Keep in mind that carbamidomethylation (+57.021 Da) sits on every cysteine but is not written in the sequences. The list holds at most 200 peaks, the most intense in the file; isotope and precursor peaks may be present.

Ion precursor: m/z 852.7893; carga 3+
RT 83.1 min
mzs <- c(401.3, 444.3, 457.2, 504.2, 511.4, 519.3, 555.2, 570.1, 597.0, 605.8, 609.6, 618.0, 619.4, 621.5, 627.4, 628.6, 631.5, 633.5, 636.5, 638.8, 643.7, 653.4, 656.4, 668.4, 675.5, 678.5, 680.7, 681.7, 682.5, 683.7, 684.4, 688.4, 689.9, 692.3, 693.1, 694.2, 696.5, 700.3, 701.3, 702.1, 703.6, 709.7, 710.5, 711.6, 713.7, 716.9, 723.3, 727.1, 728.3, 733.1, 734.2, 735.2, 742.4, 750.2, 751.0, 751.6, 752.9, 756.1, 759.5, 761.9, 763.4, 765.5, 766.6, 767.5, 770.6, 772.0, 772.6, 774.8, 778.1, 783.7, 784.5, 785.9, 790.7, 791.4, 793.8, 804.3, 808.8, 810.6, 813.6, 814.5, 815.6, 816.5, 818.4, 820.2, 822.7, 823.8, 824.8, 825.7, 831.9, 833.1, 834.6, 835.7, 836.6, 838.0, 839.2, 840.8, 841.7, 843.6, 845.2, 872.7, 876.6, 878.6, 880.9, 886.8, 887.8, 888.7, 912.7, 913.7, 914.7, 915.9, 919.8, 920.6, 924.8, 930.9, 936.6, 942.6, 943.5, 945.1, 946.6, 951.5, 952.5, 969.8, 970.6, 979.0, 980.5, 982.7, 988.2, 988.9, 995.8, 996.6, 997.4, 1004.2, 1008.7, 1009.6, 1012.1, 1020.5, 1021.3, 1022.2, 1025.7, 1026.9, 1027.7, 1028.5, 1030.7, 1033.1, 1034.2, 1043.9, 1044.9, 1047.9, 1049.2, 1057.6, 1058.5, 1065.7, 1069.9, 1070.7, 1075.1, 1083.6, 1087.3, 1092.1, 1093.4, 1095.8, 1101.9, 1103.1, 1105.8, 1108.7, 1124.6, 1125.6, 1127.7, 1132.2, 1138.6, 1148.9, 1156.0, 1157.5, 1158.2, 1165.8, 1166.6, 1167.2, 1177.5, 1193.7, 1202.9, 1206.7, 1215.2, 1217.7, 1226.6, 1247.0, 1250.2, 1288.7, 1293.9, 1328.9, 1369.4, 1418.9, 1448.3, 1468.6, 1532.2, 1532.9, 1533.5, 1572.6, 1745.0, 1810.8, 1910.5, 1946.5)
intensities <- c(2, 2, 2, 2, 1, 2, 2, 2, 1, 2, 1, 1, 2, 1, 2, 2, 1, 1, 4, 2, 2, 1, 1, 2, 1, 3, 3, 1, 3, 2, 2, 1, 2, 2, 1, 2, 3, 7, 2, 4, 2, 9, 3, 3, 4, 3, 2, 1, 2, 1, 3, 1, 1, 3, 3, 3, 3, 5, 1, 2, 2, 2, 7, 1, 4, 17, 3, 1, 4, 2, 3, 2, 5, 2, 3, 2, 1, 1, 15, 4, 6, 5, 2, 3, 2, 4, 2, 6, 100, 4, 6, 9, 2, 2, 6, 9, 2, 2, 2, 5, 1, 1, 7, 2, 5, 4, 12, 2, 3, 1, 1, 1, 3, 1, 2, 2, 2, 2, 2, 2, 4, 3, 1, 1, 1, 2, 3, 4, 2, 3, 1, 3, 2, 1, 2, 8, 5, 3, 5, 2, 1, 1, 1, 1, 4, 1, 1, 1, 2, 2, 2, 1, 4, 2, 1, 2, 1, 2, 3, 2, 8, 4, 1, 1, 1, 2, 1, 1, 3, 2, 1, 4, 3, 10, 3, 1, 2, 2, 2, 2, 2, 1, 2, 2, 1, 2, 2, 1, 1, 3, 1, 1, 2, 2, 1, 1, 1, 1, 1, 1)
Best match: LIQYHQVLEM[Oxidation]FILVLQQCHK
Conf.: 99%
Runners-up: none found
Modified residues: oxidation on M10 | Molecular formula: C117H186N30O30S2 | Bonds covered: 9 of 19 | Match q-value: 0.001 | Measured neutral mass: 2555.346 Da
Explained peaks:
  636.5 b10++
  643.7 y10++
  682.5 y5-H2O
  709.7 b11++
  765.5 b6-H2O
  813.6 y6
  814.5 y6 isotope
  838.0 y13++
  872.7 b14++
  887.8 y14++
  912.7 y7
  913.7 y7 isotope
  1025.7 y8
  1026.9 y8 isotope
  1101.9 y17++
  1165.8 y18++
  1418.9 b11

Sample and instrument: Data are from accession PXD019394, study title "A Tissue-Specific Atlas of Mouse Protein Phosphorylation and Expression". The biological source of the sample is Mus musculus. Digestion enzyme: trypsin. Run on LTQ Orbitrap, fragmented with CID. Fragment tolerance: 0.5 m/z.